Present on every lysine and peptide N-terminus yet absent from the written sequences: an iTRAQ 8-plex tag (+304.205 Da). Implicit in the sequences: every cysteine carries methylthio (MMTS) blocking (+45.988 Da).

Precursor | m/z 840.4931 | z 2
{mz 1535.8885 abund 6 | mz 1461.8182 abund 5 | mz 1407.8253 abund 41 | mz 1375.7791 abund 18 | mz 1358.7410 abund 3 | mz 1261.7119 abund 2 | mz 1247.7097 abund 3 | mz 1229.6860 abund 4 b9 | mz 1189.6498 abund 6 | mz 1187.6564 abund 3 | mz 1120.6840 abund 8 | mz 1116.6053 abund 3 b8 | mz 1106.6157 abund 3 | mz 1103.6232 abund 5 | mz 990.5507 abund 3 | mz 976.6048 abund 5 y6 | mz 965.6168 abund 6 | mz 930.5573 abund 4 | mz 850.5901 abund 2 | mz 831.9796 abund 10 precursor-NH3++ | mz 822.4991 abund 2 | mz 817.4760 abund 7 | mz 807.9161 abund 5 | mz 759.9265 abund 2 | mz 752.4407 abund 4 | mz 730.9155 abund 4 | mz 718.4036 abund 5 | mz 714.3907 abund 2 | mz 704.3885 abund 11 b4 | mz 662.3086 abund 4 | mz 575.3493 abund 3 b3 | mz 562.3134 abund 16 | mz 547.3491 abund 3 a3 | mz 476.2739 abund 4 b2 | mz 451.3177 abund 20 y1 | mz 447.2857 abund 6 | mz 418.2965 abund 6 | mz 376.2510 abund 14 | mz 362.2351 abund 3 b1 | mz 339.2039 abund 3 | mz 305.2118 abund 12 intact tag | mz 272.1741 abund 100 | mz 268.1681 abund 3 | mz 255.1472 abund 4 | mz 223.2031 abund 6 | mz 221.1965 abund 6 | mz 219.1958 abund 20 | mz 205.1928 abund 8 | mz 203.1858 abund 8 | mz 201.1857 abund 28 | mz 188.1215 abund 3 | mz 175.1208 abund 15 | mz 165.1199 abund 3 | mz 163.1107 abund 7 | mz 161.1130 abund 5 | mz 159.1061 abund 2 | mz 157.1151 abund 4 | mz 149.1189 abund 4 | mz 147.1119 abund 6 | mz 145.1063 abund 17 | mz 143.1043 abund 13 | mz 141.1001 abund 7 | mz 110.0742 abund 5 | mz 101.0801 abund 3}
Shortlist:
* GNVEPDTVLK (confidence 90%)
Molecular formula: C60[13C]14H126N18[15N]2O23
Calculated monoisotopic mass: 1678.9715 Da
Precursor error: +0.1 ppm
Matched intensity: 14%
Bonds covered: 6 of 9
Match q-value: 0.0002
From protein: Putative heavy metal-associated domain, HMA (Lalb_Chr06g0170191, A0A6A4QE12)
Location: 46-55

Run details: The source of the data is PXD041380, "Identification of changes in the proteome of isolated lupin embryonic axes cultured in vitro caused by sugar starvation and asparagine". Organisms in this study: Lupinus albus and Lupinus mutabilis. Recorded for this sample: material: embryonic axes; time: 96 h in vitro culture; medium: Heller medium. Digestion: trypsin. Data were collected on Q Exactive.